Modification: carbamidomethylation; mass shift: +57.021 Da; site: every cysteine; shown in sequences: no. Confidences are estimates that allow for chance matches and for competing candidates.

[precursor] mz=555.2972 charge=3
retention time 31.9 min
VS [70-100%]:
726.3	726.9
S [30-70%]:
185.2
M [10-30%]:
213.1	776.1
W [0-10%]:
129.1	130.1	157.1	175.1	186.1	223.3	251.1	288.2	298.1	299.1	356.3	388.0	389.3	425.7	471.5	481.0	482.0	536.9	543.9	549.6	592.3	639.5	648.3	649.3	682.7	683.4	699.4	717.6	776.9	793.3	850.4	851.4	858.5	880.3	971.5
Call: IVSSNQELIYEGRR
Reliability: very high, 99%
Runners-up: none found
Modified residues: none
Elemental formula: C71H118N22O24
Calculated mass: 1662.8689 Da
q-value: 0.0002
Taxon: Mus musculus
Marked peaks: 157.1 -> y1-H2O, 175.1 -> y1, 185.2 -> a2, 213.1 -> b2, 639.5 -> y10²⁺, 682.7 -> y11²⁺, 726.3 -> y12²⁺, 776.1 -> y13²⁺, 793.3 -> y6

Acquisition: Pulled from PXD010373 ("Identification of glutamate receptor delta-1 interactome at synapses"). This sample is of Mus musculus origin. Sample conditions: strain: Swiss; material: brain synaptic membrane fraction; time: postnatal day 15; extract: immunoprecipitation, on-bead tryptic digest. The protease here was trypsin. The measurements used Orbitrap Fusion Lumos as the mass spectrometer and HCD for fragmentation. Fragment tolerance: 0.5 m/z.